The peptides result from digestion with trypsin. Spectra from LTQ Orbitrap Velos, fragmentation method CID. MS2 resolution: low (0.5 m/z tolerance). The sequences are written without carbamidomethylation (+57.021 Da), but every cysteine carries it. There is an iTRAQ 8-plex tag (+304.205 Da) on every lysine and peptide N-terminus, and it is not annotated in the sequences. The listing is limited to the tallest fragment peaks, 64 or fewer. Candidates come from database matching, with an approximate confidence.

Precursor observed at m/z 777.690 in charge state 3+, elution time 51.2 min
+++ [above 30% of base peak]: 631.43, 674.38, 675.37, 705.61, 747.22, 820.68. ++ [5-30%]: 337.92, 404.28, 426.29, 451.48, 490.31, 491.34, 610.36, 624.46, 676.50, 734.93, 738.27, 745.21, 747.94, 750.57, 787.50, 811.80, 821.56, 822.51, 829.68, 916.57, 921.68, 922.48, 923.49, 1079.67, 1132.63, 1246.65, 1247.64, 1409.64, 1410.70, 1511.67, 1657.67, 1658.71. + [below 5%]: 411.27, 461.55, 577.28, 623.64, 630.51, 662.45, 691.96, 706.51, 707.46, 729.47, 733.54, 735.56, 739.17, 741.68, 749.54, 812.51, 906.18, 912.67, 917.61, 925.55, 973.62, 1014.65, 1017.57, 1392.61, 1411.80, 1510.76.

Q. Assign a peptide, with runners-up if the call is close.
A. VGYYETDNYTM(+15.99)PSPAM(+15.99)R (prob. 99%)

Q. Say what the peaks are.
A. {"674.38": "y6", "820.68": "b11-H2O^2", "705.61": "b9^2", "675.37": "y6 isotope", "747.22": "b10-H2O^2", "829.68": "b11^2", "490.31": "y4", "1409.64": "b9", "1657.67": "b11", "922.48": "y8", "1410.70": "b9 isotope", "1658.71": "b11 isotope", "1246.65": "b8", "923.49": "y8 isotope", "916.57": "b5", "1247.64": "b8 isotope", "921.68": "b13^2", "337.92": "y6^2", "787.50": "b4", "491.34": "y4 isotope", "404.28": "b1", "624.46": "b3", "1132.63": "b7", "1017.57": "b6", "577.28": "y5", "917.61": "b5 isotope", "411.27": "y7^2", "1510.76": "b10"}